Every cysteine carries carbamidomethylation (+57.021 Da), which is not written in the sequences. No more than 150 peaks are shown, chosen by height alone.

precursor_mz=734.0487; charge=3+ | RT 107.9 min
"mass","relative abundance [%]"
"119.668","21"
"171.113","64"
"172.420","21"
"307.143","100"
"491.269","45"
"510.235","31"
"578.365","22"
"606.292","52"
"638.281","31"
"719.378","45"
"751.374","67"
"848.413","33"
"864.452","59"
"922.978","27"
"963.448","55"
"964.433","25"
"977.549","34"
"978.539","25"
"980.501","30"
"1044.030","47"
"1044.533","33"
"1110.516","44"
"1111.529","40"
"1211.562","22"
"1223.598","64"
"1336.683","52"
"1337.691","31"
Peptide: LGAN[Deamidated]SGLHIIIFDEIDAICK (40%) or anything else (60%)
Observed mass: 2199.124 Da
Explained peaks:
b2	171.11
y2	307.14
y4	491.27
y5	606.29
y6	719.38
b8	751.37
y7	848.41
b9	864.45
y8	963.45
b10	977.55
y19^2	1044.03
y19^2 isotope	1044.53
y9	1110.52
y10	1223.60
y11	1336.68
y11 isotope	1337.69

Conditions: The sample material stems from Rattus norvegicus. The digest was prepared with trypsin. These are HCD spectra acquired on Orbitrap Exploris 480.